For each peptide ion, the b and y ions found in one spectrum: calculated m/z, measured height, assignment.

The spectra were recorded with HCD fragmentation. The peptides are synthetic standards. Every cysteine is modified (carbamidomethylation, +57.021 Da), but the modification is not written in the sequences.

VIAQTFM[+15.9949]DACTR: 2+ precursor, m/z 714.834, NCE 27
- 175.119 | 8 [y1]
- 213.160 | 62 [b2]
- 276.167 | 8 [y2]
- 284.197 | 18 [b3]
- 385.152 | 2 [y6²⁺]
- 412.255 | 8 [b4]
- 436.197 | 14 [y3]
- 458.686 | 5 [y7²⁺]
- 507.234 | 20 [y4]
- 509.210 | 8 [y8²⁺]
- 513.303 | 7 [b5]
- 573.239 | 13 [y9²⁺]
- 608.758 | 21 [y10²⁺]
- 622.261 | 31 [y5]
- 660.372 | 2 [b6]
- 665.300 | 6 [y11²⁺]
- 769.297 | 40 [y6]
- 916.365 | 65 [y7]
- 922.434 | 1 [b8]
- 1017.413 | 100 [y8]
- 1145.471 | 31 [y9]
- 1153.502 | 10 [b10]
- 1216.509 | 81 [y10]
- 1329.593 | 2 [y11]

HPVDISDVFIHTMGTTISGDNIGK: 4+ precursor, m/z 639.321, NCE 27
- 147.113 | 1 [y1]
- 204.134 | 6 [y2]
- 235.119 | 9 [b2]
- 317.218 | 3 [y3]
- 345.674 | 16 [y7²⁺]
- 402.217 | 5 [y8²⁺]
- 431.261 | 4 [y4]
- 449.214 | 3 [b4]
- 452.740 | 3 [y9²⁺]
- 546.288 | 5 [y5]
- 603.310 | 40 [y6]
- 630.822 | 13 [b11²⁺]
- 651.324 | 7 [b18³⁺]
- 681.346 | 3 [b12²⁺]
- 690.342 | 100 [y7]
- 746.866 | 5 [b13²⁺]
- 764.357 | 7 [b7]
- 775.377 | 11 [b14²⁺]
- 803.426 | 11 [y8]
- 825.901 | 10 [b15²⁺]
- 846.425 | 3 [y16²⁺]
- 863.426 | 5 [b8]
- 876.425 | 23 [b16²⁺]
- 932.967 | 3 [b17²⁺]
- 1010.494 | 3 [b9]
- 1123.578 | 3 [b10]

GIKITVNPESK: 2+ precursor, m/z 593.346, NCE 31
- 147.113 | 19 [y1]
- 171.113 | 4 [b2]
- 234.145 | 25 [y2]
- 299.208 | 14 [b3]
- 363.729 | 2 [b7²⁺]
- 412.292 | 40 [b4]
- 460.240 | 35 [y4]
- 508.293 | 80 [y9²⁺]
- 513.340 | 6 [b5]
- 574.283 | 19 [y5]
- 612.408 | 6 [b6]
- 673.352 | 20 [y6]
- 726.451 | 7 [b7]
- 774.399 | 100 [y7]
- 887.483 | 82 [y8]
- 952.546 | 6 [b9]
- 1015.578 | 16 [y9]

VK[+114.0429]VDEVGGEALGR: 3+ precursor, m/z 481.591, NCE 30
- 175.119 | 5 [y1]
- 232.140 | 23 [y2]
- 342.214 | 7 [b2]
- 343.179 | 3 [b5²⁺]
- 345.224 | 28 [y3]
- 392.714 | 2 [b6²⁺]
- 416.262 | 55 [y4]
- 441.282 | 4 [b3]
- 545.304 | 17 [y5]
- 556.309 | 9 [b4]
- 602.326 | 29 [y6]
- 659.347 | 100 [y7]
- 685.352 | 58 [b5]
- 758.416 | 2 [y8]
- 784.420 | 11 [b6]
- 841.441 | 4 [b7]
- 898.463 | 7 [b8]

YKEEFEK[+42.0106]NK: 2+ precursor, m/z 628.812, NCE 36
- 147.113 | 15 [y1]
- 261.156 | 44 [y2]
- 292.166 | 38 [b2]
- 421.208 | 31 [b3]
- 431.261 | 64 [y3]
- 547.280 | 34 [y8²⁺]
- 550.251 | 5 [b4]
- 560.304 | 30 [y4]
- 697.319 | 4 [b5]
- 707.372 | 45 [y5]
- 826.362 | 4 [b6]
- 836.415 | 43 [y6]
- 965.457 | 100 [y7]
- 996.467 | 2 [b7]
- 1093.552 | 9 [y8]

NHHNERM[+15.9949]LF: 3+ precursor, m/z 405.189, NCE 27
- 166.086 | 100 [y1]
- 195.088 | 10 [b3²⁺]
- 252.109 | 65 [b2]
- 279.170 | 6 [y2]
- 316.630 | 6 [b5²⁺]
- 389.168 | 20 [b3]
- 394.681 | 24 [b6²⁺]
- 468.199 | 92 [b7²⁺]
- 481.729 | 11 [y7²⁺]
- 524.741 | 51 [b8²⁺]
- 550.259 | 16 [y8²⁺]
- 582.307 | 10 [y4]
- 711.349 | 8 [y5]
- 825.392 | 6 [y6]

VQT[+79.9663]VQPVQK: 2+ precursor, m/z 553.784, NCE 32
- 147.113 | 34 [y1]
- 228.134 | 28 [b2]
- 275.171 | 11 [y2]
- 409.148 | 7 [b3]
- 471.293 | 71 [y4]
- 504.250 | 100 [y8²⁺]
- 599.351 | 11 [y5]
- 698.420 | 19 [y6]
- 879.434 | 12 [y7]